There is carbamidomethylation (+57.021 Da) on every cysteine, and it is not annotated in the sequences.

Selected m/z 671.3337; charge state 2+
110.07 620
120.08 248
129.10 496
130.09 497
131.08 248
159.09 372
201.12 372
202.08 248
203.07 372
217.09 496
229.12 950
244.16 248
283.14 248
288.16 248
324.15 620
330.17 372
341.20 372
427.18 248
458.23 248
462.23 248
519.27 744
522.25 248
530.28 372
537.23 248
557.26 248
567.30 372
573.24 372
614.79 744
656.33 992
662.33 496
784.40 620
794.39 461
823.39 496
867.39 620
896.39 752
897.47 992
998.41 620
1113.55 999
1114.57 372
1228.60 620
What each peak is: 1113.55 y8, 656.33 y4, 897.47 y6, 229.12 b2, 519.27 y3, 614.79 y9^2, 1228.60 y9, 110.07 Imm-H, 324.15 internal HW, 784.40 y5, 129.10 y1-H2O, 662.33 parent-H2O^2, 823.39 b7, 159.09 Imm-W, 201.12 a2, 330.17 internal SEL, 288.16 a3, 427.18 b4-H2O
Ranked matches:
1) IDSELQHWWK | confident
PTMs: none
Chemical formula: C63H88N16O17
Theoretical neutral mass: 1340.6513 Da
Explained intensity: 57%
Protein's organism: Cicer arietinum

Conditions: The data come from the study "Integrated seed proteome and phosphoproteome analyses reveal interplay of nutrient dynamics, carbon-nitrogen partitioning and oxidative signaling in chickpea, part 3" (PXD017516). Sample origin: Cicer arietinum. enzyme=trypsin. These spectra were measured on TripleTOF 6600.